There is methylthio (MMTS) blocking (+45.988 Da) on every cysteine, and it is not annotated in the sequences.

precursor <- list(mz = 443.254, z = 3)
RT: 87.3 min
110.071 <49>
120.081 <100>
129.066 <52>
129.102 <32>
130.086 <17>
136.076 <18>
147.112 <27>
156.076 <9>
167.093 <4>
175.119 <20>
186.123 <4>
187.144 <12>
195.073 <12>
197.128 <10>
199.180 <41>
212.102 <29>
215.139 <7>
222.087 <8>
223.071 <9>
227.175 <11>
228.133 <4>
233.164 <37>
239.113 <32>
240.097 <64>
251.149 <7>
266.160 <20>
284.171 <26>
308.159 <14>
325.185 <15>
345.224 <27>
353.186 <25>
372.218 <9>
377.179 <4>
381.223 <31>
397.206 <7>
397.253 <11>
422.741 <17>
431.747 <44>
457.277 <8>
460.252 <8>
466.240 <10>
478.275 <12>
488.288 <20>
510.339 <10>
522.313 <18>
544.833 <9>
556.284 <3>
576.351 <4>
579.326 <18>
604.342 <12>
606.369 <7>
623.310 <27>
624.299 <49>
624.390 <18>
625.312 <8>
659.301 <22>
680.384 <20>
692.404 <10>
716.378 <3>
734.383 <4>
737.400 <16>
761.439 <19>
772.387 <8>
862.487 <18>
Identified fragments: y1+ +K = 147.112 | y2+ +H = 284.171 | y3+ +L = 397.253 | y4+ +I = 510.339 | y6+ +HN = 761.439 | y6++ = 381.223 | y7+ +T = 862.487 | y7++ = 431.747 | y8++ +I = 488.288 | y9++ +L = 544.833 | b2+ +[-17.0265]-QQ = 240.097 | y1-H2O+ = 129.102 | y1-NH3+ = 130.086 | y2-H2O+ = 266.160 | y7-H2O++ = 422.741 | b2-H2O+ = 222.087 | b2-NH3+ = 223.071 | a2+ = 212.102 | a3+ = 325.185 | internal-ITHN = 466.240 | internal-HNIL = 478.275 | immonium H = 110.071
Top candidate: [-17.0265]-QQLITHNILHK, secure
PTMs: cyclisation to pyroglutamate on the N-terminus
Molecular formula: C60H98N18O16
Matched intensity: 41%
Protein match: Transcription elongation factor SPT6 (SPT6, P23615)

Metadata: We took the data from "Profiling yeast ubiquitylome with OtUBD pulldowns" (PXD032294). The sample under study is from Saccharomyces cerevisiae. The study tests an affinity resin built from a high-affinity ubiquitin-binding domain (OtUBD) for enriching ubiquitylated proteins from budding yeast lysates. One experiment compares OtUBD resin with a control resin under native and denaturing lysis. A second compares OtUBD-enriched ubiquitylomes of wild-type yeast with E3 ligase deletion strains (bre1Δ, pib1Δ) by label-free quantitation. Yeast grown in YPD to mid-log phase and lysed by cryogrinding with NEM. Lysate was native or urea-denatured, then pulled down with OtUBD or control resin and eluted with glycine pH 2.5. Proteins were MMTS-alkylated, trypsin-digested and analysed by LC-MS/MS on a Q Exactive. Conditions of this sample: material: whole cell lysate, affinity pulldown eluate; medium: YPD; time: mid-exponential phase. The peptides come from proteins digested with trypsin. Measurements were performed with Q Exactive as the instrument.